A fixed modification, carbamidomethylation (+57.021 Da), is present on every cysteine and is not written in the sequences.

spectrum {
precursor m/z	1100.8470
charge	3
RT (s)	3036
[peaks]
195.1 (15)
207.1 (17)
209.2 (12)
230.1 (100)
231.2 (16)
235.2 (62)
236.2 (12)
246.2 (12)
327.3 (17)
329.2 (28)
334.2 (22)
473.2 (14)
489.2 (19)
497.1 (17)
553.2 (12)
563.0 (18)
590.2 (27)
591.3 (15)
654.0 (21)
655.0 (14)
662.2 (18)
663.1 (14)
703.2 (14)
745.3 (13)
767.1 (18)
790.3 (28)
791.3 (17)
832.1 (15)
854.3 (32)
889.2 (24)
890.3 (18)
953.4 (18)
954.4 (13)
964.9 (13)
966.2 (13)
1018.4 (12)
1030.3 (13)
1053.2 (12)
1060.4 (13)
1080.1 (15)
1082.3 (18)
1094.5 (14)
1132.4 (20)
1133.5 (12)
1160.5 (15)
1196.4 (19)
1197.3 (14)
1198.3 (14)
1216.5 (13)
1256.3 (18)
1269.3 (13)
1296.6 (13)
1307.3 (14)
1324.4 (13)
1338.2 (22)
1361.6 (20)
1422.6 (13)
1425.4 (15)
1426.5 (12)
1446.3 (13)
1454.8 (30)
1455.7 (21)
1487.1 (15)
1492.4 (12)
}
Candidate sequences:
1. TQVPHVYTM[+15.9949]SPTKEEMTQNEVSITCM[+15.9949]VK - 90%
2. TQVPHVYTMSPTKEEM[+15.9949]TQNEVSITCM[+15.9949]VK - 10%
The site of the modification is ambiguous.
Elemental formula: C138H226N36O49S4; Mass error: +0.3 ppm; Bonds covered: 15 of 27; Order taken from the database: T1-Q2, V3-H5, Y7-S10, P11-M16, V27-K28
Fragment ions (best match): 230.1 is b2; 854.3 is y7; 1454.8 is b25++; 654.0 is y5; 1132.4 is a10; 1196.4 is y10; 662.2 is b6; 953.4 is y8; 767.1 is y6; 1082.3 is y9; 563.0 is b5; 1160.5 is b10; 1425.4 is y12; 1197.3 is y10 M+1; 1324.4 is y11; 954.4 is y8 M+1; 553.2 is y4; 1426.5 is y12 M+1; 246.2 is y2; 1053.2 is b18++

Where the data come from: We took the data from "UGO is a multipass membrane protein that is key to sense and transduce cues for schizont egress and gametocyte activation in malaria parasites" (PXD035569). organism=Plasmodium berghei ANKA. The study examines how the guanylyl cyclase GCα is regulated in Plasmodium berghei, identifying membrane cofactors UGO and SLF needed for schizont egress and gametocyte stimulation. Co-immunoprecipitations from purified gametocytes were analysed by mass spectrometry to find GCα interaction partners. Protease used: trypsin. Acquisition instrument: Orbitrap Fusion Lumos. Fragments were measured at unit resolution, so match them within 0.5 m/z.